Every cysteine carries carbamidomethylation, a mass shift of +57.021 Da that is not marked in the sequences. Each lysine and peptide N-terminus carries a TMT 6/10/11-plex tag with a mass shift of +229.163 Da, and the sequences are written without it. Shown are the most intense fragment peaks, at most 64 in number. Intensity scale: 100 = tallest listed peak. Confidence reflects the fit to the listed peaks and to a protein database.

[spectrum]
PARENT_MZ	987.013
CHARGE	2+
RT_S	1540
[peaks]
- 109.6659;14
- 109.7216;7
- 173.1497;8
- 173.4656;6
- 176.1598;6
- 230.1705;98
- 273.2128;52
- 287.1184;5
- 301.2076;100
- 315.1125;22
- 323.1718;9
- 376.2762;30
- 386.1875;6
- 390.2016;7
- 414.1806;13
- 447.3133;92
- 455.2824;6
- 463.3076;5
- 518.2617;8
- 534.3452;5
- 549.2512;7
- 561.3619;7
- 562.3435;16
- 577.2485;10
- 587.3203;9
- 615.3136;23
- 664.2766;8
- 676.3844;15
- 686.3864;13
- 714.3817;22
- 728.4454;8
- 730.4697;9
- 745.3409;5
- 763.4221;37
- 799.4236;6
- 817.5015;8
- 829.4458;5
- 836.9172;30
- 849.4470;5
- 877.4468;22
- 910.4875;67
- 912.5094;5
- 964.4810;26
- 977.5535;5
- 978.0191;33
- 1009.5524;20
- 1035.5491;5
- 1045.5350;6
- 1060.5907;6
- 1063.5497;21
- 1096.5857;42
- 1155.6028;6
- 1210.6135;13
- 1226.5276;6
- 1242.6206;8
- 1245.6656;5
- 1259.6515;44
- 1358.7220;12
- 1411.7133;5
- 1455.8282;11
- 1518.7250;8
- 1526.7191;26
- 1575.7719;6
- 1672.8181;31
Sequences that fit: {"APGCVYSVFSNDAK": "almost certain, 99%"}
Modifications: only the fixed ones; Chemical formula: C82[13C]8H139N19[15N]2O26S; Calculated mass: 1972.0130 Da; Cleavages seen: 13 of 13; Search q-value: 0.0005; Protein's organism: Chlamydomonas reinhardtii; Order not shown by the fragments: none
Peak annotations: 376.28 [y1] | 447.31 [y2] | 562.34 [y3] | 676.38 [y4] | 763.42 [y5] | 910.49 [y6] | 1009.55 [y7] | 1096.59 [y8] | 1259.65 [y9] | 1358.72 [y10] | 1575.77 [y12] | 1672.82 [y13] | 836.92 [y13++] | 301.21 [b1] | 455.28 [b3] | 615.31 [b4] | 714.38 [b5] | 877.45 [b6] | 964.48 [b7] | 1063.55 [b8] | 1210.61 [b9] | 1526.72 [b12] | 1242.62 [y9-NH3] | 1045.54 [b8-H2O] | 273.21 [a1] | 587.32 [a4] | 686.39 [a5] | 849.45 [a6] | 1035.55 [a8] | 978.02 [precursor-H2O++] | 315.11 [int PGC] | 414.18 [int PGCV] | 577.25 [int PGCVY] | 664.28 [int PGCVYS] | 230.17 [tag ion]

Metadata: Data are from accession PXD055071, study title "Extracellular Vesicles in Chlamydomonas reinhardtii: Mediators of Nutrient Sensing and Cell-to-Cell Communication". Organism of origin: Chlamydomonas reinhardtii. Experimental condition: material: extracellular vesicles from culture medium. The digesting enzyme was trypsin. Fragmentation: HCD; instrument: Orbitrap Fusion.